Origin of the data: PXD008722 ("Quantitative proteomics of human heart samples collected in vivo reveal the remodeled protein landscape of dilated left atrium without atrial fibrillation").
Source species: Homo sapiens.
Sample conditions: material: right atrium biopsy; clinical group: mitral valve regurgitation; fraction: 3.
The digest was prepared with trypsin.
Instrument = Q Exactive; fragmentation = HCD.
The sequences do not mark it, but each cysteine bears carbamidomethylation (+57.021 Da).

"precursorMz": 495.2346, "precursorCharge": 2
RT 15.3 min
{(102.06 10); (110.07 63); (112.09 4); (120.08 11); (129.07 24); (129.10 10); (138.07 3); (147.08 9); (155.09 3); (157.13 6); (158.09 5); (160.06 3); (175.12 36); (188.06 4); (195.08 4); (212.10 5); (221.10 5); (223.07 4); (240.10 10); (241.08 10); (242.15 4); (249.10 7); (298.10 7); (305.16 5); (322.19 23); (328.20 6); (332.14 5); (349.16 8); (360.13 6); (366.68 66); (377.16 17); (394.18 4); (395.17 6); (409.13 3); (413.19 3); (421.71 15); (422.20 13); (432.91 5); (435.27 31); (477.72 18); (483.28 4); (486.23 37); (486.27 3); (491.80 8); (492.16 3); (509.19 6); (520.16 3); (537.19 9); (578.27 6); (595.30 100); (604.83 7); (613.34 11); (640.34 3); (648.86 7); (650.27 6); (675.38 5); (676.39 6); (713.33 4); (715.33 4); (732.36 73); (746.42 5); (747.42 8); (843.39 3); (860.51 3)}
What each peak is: 175.12 = y1, 322.19 = y2, 435.27 = y3, 595.30 = y4, 732.36 = y5, 366.68 = y5²⁺, 395.17 = b3, 158.09 = y1-NH3, 305.16 = y2-NH3, 578.27 = y4-NH3, 715.33 = y5-NH3, 843.39 = y6-NH3, 422.20 = y6-NH3²⁺, 240.10 = b2-H2O, 241.08 = b2-NH3, 377.16 = b3-H2O, 537.19 = b4-H2O, 650.27 = b5-H2O, 102.06 = a1, 486.23 = precursor-H2O²⁺, 298.10 = internal HC, 110.07 = H immonium, 112.09 = R-NH3 immonium, 120.08 = F immonium
Putative peptide: EQHCLFR - very strong
PTMs: only the fixed ones | Elemental formula: C42H64N14O12S | Precursor error: -0.2 ppm | Explained intensity: 69% | Bond coverage: 5 of 6 | Precursor neutral mass: 988.455 Da | Order not shown by the fragments: E1-Q2